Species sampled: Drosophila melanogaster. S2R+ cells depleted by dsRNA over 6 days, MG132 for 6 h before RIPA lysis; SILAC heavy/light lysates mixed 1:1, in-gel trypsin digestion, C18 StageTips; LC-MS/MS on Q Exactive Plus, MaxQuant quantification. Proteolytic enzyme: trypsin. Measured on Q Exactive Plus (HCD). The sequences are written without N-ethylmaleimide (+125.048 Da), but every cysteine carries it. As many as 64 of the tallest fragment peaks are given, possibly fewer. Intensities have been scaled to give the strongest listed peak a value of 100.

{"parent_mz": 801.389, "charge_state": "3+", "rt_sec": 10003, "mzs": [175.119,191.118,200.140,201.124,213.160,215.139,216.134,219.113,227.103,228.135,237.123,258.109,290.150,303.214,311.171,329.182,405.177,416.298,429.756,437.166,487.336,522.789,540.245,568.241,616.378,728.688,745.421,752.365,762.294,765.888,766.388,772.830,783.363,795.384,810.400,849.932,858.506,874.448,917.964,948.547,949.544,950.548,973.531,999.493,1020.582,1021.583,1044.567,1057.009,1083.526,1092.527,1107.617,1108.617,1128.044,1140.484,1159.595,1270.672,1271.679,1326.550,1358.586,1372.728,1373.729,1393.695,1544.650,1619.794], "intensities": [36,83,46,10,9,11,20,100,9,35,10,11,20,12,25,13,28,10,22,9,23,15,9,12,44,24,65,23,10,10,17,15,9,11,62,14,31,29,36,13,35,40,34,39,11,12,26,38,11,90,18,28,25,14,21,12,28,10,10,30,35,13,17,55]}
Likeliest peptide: FAADYSKPESFDADLEEALKR
Probability: 99%
Mods: none; Chemical formula: C107H160N26O37; Cleavages seen: 18 of 20; Protein's organism: Drosophila melanogaster
Peak labels:
y1: 175.119
y2: 303.214
y3: 416.298
y4: 487.336
y5: 616.378
y6: 745.421
y7: 858.506
y7++: 429.756
y8: 973.531
y9: 1044.567
y9++: 522.789
y10: 1159.595
y12: 1393.695
y14: 1619.794
y14++: 810.400
y15++: 874.448
y16++: 917.964
y17++: 999.493
y18++: 1057.009
y19++: 1092.527
y19+++: 728.688
y20++: 1128.044
y20+++: 752.365
b2: 219.113
b3: 290.150
b4: 405.177
b5: 568.241
b7: 783.363
b12: 1358.586
b14: 1544.650
b14++: 772.830
y3-NH3++: 200.140
y19-H2O++: 1083.526
a2: 191.118
a5: 540.245
p-H2O+++: 795.384
int. SK: 216.134
int. PE: 227.103
int. AAD: 258.109
int. ADYS: 437.166